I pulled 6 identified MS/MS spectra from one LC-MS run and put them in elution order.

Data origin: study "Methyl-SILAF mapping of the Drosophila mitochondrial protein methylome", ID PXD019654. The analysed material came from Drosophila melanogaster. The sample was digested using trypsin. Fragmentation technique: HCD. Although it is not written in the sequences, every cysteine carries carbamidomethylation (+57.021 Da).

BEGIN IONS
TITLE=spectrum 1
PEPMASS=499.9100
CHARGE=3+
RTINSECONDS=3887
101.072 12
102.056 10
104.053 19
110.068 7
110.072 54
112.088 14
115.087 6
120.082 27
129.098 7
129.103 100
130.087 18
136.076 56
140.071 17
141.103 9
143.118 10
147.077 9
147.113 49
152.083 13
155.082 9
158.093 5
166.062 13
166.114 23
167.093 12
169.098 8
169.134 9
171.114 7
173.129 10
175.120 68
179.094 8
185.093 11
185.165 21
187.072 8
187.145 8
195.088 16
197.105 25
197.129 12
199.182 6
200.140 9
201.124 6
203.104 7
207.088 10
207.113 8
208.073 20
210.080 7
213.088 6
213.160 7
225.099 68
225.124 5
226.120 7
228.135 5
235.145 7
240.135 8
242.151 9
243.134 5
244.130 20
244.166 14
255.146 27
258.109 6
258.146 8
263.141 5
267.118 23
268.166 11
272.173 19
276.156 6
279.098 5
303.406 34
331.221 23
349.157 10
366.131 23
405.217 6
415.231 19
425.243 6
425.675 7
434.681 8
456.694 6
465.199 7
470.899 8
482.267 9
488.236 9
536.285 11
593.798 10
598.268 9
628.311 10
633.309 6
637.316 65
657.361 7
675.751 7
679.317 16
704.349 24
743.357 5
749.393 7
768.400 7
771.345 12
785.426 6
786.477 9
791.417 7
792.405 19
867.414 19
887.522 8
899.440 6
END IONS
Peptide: SHSDYVLSYDRR (99%)
Modified residues: none
Theoretical neutral mass: 1496.7008 Da
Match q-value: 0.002
Peak assignments:
mz,ion
110.072,Imm-H
112.088,Imm-R-NH3
136.076,Imm-Y
158.093,y1-NH3
166.114,y2^2
175.120,y1
197.105,a2
207.088,b2-H2O
225.099,b2
331.221,y2
366.131,SDY internal
405.217,y6^2
465.199,SDYV internal
470.899,y11^3
536.285,y8^2
593.798,y9^2
628.311,y10-H2O^2
637.316,y10^2
679.317,y5-NH3
791.417,y6-H2O
792.405,y6-NH3

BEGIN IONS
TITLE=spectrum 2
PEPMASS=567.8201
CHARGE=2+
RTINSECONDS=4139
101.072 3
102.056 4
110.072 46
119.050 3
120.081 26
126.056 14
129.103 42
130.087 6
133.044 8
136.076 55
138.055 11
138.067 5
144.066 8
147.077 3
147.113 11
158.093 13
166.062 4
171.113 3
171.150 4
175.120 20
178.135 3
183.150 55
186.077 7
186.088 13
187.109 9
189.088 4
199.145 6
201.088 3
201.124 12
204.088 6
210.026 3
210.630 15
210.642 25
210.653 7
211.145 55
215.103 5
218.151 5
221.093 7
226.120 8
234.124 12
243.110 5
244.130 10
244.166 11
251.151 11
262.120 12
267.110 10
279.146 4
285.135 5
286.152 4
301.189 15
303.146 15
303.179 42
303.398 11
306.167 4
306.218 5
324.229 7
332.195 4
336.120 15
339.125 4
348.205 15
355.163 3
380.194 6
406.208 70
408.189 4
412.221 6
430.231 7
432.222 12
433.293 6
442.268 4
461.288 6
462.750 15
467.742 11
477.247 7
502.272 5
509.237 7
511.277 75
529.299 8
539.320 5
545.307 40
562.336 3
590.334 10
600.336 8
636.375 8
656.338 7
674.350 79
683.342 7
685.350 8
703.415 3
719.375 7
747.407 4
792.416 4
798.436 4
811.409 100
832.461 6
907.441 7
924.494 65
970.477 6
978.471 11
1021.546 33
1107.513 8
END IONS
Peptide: IPLHELEQR (99%)
Modified residues: none
Theoretical neutral mass: 1133.6193 Da
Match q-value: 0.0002
Peak assignments:
mz,ion
101.072,Imm-Q
102.056,Imm-E
110.072,Imm-H
158.093,y1-NH3
175.120,y1
183.150,a2
211.145,b2
251.151,LH internal
267.110,HE internal
286.152,y2-NH3
303.179,y2
306.218,b3-H2O
324.229,b3
348.205,PLH internal
380.194,LHE internal
406.208,y6^2
432.222,y3
433.293,a4
461.288,b4
462.750,y7^2
477.247,PLHE internal
502.272,y8-H2O^2
509.237,HELE internal
511.277,y8^2
545.307,y4
562.336,a5
590.334,b5
656.338,y5-H2O
674.350,y5
703.415,b6
719.375,PLHELE internal
811.409,y6
832.461,b7
924.494,y7
1021.546,y8

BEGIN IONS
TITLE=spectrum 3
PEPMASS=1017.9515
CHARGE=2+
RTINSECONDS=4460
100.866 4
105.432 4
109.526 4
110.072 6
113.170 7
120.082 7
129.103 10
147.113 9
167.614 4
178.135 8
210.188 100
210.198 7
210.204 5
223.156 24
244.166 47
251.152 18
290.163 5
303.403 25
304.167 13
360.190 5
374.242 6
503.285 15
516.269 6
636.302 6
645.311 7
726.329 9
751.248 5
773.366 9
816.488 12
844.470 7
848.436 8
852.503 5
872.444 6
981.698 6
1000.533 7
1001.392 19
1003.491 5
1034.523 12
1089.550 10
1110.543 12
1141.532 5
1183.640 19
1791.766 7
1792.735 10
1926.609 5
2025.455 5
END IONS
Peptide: HISCEVCDPTVTGGYDPK (90%)
Modified residues: only the fixed ones
Theoretical neutral mass: 2033.8823 Da
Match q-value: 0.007
Peak assignments:
mz,ion
110.072,Imm-H
129.103,y1-H2O
147.113,y1
223.156,a2
244.166,y2
251.152,b2
636.302,y6
726.329,b6
1001.392,b8
1034.523,y10

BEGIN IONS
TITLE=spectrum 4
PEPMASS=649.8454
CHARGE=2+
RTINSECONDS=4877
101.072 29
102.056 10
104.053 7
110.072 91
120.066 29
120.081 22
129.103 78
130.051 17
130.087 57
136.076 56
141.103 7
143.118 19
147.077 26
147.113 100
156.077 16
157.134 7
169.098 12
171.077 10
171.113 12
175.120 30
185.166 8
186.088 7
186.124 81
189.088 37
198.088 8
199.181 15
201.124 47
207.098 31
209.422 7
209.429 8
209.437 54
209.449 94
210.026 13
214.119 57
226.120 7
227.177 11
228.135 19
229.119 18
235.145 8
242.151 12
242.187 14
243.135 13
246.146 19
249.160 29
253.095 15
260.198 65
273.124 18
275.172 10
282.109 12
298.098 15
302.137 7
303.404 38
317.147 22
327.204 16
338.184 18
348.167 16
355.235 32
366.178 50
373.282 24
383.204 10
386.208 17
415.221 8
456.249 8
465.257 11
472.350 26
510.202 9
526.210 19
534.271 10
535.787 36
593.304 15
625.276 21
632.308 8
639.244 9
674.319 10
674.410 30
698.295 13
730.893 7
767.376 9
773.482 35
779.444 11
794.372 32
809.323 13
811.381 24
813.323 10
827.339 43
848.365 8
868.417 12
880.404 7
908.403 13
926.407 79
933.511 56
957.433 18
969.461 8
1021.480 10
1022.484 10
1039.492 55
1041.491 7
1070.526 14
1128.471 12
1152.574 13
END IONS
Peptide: LDHCVSDVLIK (99%)
Modified residues: only the fixed ones
Theoretical neutral mass: 1297.6700 Da
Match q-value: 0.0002
Peak assignments:
mz,ion
110.072,Imm-H
129.103,y1-H2O
130.087,y1-NH3
147.113,y1
201.124,a2
229.119,b2
242.187,y2-H2O
260.198,y2
302.137,VSD internal
338.184,a3
348.167,b3-H2O
366.178,b3
373.282,y3
415.221,SDVL internal
472.350,y4
526.210,b4
535.787,y9^2
593.304,y10^2
625.276,b5
674.410,y6
773.482,y7
809.323,b7-H2O
827.339,b7
908.403,b8-H2O
926.407,b8
933.511,y8
1021.480,b9-H2O
1022.484,b9-H2O iso1
1039.492,b9
1152.574,b10

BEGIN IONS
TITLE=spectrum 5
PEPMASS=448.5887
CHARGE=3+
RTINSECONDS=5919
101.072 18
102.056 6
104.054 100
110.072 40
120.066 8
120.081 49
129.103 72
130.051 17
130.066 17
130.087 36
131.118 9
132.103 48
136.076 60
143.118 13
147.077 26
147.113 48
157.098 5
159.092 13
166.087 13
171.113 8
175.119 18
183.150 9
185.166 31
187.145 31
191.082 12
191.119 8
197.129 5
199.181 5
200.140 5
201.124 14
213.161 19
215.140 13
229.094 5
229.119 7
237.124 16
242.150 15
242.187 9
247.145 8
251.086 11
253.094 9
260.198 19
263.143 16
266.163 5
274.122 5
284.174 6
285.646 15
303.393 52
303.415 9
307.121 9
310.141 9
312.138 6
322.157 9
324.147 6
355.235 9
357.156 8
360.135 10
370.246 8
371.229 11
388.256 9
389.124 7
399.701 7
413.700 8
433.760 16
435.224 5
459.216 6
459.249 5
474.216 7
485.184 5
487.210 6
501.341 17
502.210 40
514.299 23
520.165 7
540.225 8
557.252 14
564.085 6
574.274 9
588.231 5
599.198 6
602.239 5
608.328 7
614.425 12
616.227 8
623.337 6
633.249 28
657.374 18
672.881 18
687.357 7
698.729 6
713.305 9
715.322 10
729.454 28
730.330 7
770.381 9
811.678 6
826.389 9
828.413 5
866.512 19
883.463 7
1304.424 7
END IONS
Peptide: KYWHDLLQLK (99%)
Modified residues: none
Theoretical neutral mass: 1342.7398 Da
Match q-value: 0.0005
Peak assignments:
mz,ion
101.072,Imm-Q
110.072,Imm-H
129.103,y1-H2O
130.087,y1-NH3
136.076,Imm-Y
147.113,y1
159.092,Imm-W
242.187,y2-H2O
260.198,y2
355.235,LLQ internal
357.156,b5-NH3^2
370.246,y3-H2O
371.229,y3-NH3
388.256,y3
413.700,b6-NH3^2
433.760,y7^2
487.210,YWH internal
501.341,y4
602.239,YWHD internal
608.328,y9^2
614.425,y5
713.305,b5-NH3
729.454,y6
730.330,b5
826.389,b6-NH3
866.512,y7

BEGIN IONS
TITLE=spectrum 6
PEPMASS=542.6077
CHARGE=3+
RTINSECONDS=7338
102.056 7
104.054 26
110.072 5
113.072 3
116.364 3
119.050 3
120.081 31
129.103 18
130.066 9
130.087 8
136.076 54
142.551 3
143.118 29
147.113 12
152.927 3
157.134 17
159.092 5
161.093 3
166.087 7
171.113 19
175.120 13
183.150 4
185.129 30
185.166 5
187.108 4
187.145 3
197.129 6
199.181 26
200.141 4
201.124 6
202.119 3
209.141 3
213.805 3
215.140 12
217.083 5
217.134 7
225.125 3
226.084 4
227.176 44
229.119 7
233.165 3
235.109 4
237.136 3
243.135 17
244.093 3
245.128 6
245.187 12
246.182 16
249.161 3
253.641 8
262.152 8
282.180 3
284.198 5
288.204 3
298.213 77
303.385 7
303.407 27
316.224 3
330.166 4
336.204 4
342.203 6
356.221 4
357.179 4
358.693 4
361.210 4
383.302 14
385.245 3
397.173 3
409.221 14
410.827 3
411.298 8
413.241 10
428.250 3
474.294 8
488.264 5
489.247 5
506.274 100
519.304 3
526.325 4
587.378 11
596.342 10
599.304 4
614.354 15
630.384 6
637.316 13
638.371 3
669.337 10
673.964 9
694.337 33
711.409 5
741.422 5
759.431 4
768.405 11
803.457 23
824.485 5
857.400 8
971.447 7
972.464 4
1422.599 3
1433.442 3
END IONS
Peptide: AVIELENYGMPFSR (99%)
Modified residues: none
Theoretical neutral mass: 1624.7919 Da
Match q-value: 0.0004
Peak assignments:
mz,ion
102.056,Imm-E
104.054,Imm-M
120.081,Imm-F
136.076,Imm-Y
143.118,a2
171.113,b2
175.120,y1
245.128,y2-NH3
253.641,y4^2
262.152,y2
284.198,b3
342.203,VIE internal
356.221,IEL internal
357.179,LEN internal
385.245,a4
409.221,y3
413.241,b4
488.264,y4-H2O
489.247,y4-NH3
506.274,y4
526.325,b5
637.316,y5
694.337,y6
857.400,y7
971.447,y8
972.464,b9-NH3